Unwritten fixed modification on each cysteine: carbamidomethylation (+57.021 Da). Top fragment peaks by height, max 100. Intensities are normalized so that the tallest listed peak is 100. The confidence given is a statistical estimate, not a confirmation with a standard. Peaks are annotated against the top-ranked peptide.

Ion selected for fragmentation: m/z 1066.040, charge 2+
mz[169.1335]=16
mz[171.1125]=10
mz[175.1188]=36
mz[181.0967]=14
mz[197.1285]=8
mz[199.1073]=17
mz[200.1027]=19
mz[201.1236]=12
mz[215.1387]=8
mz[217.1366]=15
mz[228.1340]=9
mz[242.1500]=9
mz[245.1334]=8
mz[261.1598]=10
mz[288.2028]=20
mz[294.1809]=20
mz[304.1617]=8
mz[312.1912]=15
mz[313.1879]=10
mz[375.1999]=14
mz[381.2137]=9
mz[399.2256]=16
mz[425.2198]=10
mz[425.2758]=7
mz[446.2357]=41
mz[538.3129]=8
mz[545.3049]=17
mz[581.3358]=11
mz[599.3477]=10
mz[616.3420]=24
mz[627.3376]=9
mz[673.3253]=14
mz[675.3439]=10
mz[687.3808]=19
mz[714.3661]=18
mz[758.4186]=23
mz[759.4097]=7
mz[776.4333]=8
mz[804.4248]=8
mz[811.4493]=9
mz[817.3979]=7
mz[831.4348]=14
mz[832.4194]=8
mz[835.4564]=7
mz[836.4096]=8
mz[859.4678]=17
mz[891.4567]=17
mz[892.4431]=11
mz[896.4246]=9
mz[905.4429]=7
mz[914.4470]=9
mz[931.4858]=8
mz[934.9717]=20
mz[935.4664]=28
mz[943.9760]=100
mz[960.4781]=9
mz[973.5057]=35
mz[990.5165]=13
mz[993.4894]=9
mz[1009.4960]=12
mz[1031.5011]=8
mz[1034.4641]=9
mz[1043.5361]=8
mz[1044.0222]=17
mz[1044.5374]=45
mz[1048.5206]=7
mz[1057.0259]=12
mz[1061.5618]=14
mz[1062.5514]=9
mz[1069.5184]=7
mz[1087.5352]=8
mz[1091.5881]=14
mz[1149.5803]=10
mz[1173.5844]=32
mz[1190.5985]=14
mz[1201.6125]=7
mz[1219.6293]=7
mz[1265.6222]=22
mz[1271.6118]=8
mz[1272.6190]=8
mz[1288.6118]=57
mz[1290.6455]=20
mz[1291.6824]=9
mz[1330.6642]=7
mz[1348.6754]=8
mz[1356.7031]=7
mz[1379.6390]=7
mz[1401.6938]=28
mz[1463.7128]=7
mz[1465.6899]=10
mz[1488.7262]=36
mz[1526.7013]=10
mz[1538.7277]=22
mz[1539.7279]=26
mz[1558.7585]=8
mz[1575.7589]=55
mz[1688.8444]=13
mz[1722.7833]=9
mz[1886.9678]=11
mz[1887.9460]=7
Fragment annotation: 171.11 -> AV internal; 175.12 -> y1; 181.10 -> PT-H2O internal; 197.13 -> TL-H2O internal; 199.11 -> PT internal; 201.12 -> LS internal; 215.14 -> TL internal; 217.14 -> a2; 242.15 -> AAV internal; 245.13 -> b2; 294.18 -> PTL-H2O internal; 304.16 -> y2; 312.19 -> PTL internal; 313.19 -> AAAV internal; 375.20 -> y3; 399.23 -> PTLS internal; 425.22 -> b4-H2O; 446.24 -> y4; 545.30 -> y5; 616.34 -> y6; 687.38 -> y7; 758.42 -> y8; 836.41 -> y17-NH3++; 859.47 -> y9; 934.97 -> y19-H2O++; 935.47 -> y19-NH3++; 943.98 -> y19++; 973.51 -> y10; 1009.50 -> y20++; 1044.54 -> y11; 1057.03 -> precursor-H2O++; 1069.52 -> b10-H2O; 1087.54 -> b10; 1173.58 -> y12; 1272.62 -> b12; 1288.61 -> y13; 1401.69 -> y14; 1488.73 -> y15; 1575.76 -> y16; 1688.84 -> y17
Sequence: LMPTLSSLDEANTAAAVAAER
ID confidence: firm, 99%
Other contenders: n/a
Chemical formula: C89H151N25O33S | Calculated mass: 2130.0627 Da | Explained intensity: 57% | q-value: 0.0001 | Measured neutral mass: 2130.065 Da | Order not fixed by the main ion series: P3-T4

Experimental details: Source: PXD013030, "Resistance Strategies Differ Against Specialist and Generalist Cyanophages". enzyme=trypsin. Mass spectrometer: Q Exactive. Fragmentation method: HCD.